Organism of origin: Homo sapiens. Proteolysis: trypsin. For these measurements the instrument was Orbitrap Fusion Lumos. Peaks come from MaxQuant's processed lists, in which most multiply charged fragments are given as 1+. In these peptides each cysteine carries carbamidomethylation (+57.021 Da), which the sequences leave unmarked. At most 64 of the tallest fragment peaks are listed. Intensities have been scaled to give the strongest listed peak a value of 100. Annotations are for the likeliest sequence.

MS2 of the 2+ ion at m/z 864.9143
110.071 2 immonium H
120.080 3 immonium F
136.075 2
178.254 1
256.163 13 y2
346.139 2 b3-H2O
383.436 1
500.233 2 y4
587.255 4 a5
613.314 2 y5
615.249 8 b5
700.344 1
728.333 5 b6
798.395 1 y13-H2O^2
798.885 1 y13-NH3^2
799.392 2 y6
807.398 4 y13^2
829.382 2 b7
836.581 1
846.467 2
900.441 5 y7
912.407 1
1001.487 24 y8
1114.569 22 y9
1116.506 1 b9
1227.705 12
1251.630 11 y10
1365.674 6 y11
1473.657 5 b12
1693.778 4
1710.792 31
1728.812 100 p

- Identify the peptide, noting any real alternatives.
  DTFNHLTTWLEDAR(+10)
Chance of being right: 0.99

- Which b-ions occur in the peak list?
  b5, b6, b7, b9 and b12.

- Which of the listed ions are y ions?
  y2, y4, y5, y6, y7, y8, y9, y10, y11 and y13.

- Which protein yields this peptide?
  Ras-related protein Rab-2A (RAB2A, P61019), residues 92 to 105.

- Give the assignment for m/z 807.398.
  m/z 807.398 corresponds to y13^2, i.e. the last 13 residues (TFNHLTTWLEDAR), charge 2+.